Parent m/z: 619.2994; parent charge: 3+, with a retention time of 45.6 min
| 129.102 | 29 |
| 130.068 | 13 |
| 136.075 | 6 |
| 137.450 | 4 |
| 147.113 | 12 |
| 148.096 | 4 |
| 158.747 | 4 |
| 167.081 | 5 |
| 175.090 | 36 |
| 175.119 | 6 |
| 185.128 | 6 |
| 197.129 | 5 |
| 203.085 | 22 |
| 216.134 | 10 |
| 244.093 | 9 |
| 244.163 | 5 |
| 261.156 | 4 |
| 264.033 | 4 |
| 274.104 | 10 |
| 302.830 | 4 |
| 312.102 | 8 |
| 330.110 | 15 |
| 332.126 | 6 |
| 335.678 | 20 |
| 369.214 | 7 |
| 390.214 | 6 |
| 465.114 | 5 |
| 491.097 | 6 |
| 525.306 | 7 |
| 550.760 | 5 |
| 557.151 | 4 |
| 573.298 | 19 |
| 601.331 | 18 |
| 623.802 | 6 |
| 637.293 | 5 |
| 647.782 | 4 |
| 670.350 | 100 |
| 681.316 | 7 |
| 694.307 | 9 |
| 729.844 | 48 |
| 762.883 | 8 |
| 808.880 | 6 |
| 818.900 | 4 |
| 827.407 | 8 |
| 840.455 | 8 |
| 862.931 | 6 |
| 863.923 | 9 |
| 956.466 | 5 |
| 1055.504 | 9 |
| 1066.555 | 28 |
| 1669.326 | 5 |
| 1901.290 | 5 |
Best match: MAENESKPEGLPPSQGGK - confident
Mods: none
Error: -1.0 ppm
Intensity explained: 55%
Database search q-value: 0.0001
Measured neutral mass: 1854.876 Da
Peak assignments:
y1-H2O: 129.102
y1: 147.113
a2: 175.090
b2: 203.085
int. SK: 216.134
int. EN: 244.093
y3: 261.156
b3: 332.126
y7(2+): 335.678
y6: 573.298
y7: 670.350
y15(2+): 762.883
y16-NH3(2+): 818.900
y16(2+): 827.407
y9: 840.455
y17(2+): 862.931
y11: 1066.555

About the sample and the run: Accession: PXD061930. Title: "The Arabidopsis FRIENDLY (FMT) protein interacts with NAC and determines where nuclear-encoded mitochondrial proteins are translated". The sample originates from Arabidopsis thaliana. The study asks which proteins are near the Arabidopsis FRIENDLY (FMT) protein during translation, using TurboID proximity labelling. Seedlings expressing Turbo-FMT or the Turbo-YFP control were labelled with biotin, with or without prior cycloheximide to block translation. Biotinylated proteins were purified and identified by LC-MS/MS. Recorded for this sample: material: seedlings; time: 8 days growth, 6 h biotin labelling; medium: liquid medium; extract: streptavidin-purified biotinylated proteins, on-bead trypsin digest. The protein sample was treated with trypsin for digestion. The spectra were recorded on Q Exactive Plus.